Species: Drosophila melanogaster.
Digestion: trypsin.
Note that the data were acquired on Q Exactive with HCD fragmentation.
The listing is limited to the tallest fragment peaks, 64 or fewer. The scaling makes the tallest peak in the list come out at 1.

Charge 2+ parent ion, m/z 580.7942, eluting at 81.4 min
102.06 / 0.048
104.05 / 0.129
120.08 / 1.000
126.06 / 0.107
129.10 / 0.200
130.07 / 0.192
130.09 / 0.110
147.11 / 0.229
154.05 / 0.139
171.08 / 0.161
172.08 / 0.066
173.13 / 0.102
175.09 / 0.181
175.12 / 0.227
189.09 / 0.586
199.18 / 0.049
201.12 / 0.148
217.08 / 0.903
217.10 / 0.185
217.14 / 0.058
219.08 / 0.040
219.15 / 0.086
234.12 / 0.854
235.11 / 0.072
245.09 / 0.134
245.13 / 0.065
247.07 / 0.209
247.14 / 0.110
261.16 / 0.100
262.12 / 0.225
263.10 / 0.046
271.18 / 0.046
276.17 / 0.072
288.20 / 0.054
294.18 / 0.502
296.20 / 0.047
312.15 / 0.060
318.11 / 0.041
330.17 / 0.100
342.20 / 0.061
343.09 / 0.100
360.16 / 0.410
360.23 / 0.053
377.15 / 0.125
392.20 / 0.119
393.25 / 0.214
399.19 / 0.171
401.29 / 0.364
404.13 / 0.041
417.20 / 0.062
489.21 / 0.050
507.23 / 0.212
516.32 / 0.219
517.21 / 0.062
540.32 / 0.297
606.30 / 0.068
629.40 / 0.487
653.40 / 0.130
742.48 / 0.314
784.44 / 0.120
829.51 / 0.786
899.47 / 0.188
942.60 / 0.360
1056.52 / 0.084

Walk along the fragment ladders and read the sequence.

Given a precursor m/z of 580.7942 and a charge of 2+, the neutral mass equals 1159.574 Da.

Starting from water plus a proton (19.018), the y series reads from the C-terminus:
y1 147.11: +128.09 = K
y2 294.18: +147.07 = F
y3 393.25: +99.07 = V
y4 540.32: +147.07 = F
y5 653.40: +113.08 = L/I
y6 784.44: +131.04 = M
y7 899.47: +115.03 = D
Final y -> MH+: 261.11 = a gap (could be F + N, in either order)

b series from the N-terminal end, starting value H+ (1.007):
b2 262.12: +261.11 = a gap (could be F + N, in either order)
b3 377.15: +115.03 = D

Combined: {261.11}DMLFVFK. These steps give only the mass of each gap. I and L are not distinguished.

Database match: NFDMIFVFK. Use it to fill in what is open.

The gap of 261.11 is NF, calculated 261.111.
Calculated mass 1159.574 Da; observed 1159.574 Da.

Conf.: confident
Annotated peaks: [(147.11, "y1"), (294.18, "y2"), (393.25, "y3"), (540.32, "y4"), (653.40, "y5"), (784.44, "y6"), (899.47, "y7"), (262.12, "b2"), (377.15, "b3"), (129.10, "y1-H2O"), (130.09, "y1-NH3"), (276.17, "y2-H2O"), (245.09, "b2-NH3"), (234.12, "a2"), (360.16, "DMI internal"), (360.23, "IFV internal"), (392.20, "MIF internal"), (507.23, "FDMI internal"), (104.05, "immonium M"), (120.08, "immonium F")]